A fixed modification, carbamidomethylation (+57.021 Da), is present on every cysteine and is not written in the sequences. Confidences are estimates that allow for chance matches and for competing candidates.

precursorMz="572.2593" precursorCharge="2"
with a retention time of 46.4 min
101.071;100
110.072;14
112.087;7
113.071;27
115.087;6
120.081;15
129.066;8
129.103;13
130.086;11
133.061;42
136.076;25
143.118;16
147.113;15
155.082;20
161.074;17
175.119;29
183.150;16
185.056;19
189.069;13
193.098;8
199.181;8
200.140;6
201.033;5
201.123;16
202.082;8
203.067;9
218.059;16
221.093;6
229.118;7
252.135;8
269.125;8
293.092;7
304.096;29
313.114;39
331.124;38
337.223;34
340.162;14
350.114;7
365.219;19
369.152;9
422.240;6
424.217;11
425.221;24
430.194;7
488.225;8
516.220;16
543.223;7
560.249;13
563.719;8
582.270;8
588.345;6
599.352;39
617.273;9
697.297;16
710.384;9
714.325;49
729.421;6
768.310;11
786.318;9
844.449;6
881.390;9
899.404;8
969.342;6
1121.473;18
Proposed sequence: DSQVPGPIGCN
P(correct): 99%
Could also be: nothing close
Mods: only the fixed ones
Formula: C46H74N14O18S
Calculated monoisotopic mass: 1142.5026 Da
Backbone bonds with an ion: 8 of 10
Protein's organism: Homo sapiens
Observed mass: 1142.504 Da
Specificity: one end was not made by the enzyme
Order taken from the database: D1-S2, P7-I8
Ion assignments: Q immonium 101.071 | y1 133.061 | b2-H2O 185.056 | b2 203.067 | PGP internal 252.135 | y2 293.092 | b3-H2O 313.114 | b3 331.124 | y3 350.114 | PGPI internal 365.219 | PGPIG internal 422.240 | b4 430.194 | y5-NH3 543.223 | y5 560.249 | PGPIGC internal 582.270 | y6 617.273 | y7-NH3 697.297 | y7 714.325

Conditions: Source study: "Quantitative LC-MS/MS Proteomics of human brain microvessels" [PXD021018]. The sample derives from Homo sapiens. The protease here was trypsin. Fragmentation was carried out by HCD, with Q Exactive HF as the instrument.